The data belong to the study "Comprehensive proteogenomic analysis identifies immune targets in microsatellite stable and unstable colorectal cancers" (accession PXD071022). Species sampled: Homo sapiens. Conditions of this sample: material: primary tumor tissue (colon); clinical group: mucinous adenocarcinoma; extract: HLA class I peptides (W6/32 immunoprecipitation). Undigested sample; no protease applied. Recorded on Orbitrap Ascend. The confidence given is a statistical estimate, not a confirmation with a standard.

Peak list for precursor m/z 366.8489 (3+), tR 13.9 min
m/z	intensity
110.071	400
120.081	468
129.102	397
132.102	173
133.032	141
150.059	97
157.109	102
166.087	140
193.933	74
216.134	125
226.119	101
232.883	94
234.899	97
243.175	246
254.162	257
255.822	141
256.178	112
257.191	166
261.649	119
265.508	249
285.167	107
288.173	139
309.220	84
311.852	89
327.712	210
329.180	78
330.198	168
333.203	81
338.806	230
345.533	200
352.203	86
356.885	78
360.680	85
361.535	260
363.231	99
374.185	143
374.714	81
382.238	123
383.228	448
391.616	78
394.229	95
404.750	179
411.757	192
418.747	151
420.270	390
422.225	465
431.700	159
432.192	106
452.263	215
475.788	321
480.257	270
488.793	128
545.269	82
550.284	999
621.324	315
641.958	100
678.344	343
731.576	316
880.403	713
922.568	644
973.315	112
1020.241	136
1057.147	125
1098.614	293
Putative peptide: RQHQAGSDSL
Confidence: near certain, 99%
Modifications: none
Formula: C43H71N17O17
Monoisotopic mass: 1097.5214 Da
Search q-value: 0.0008
Protein: CCR4-NOT transcription complex subunit 8 (CNOT8, Q9UFF9)
Measured neutral mass: 1097.525 Da
Order not fixed by the main ion series: R1-Q2, S7-D8
Peaks accounted for: b4 at 550.284; b8 at 880.403; b3 at 422.225; imm. H at 110.071; b6 at 678.344; b5 at 621.324; y1 at 132.102; b8-H2O++ at 431.700; b7-H2O++ at 374.185; b2 at 285.167; b8-NH3++ at 432.192; a3 at 394.229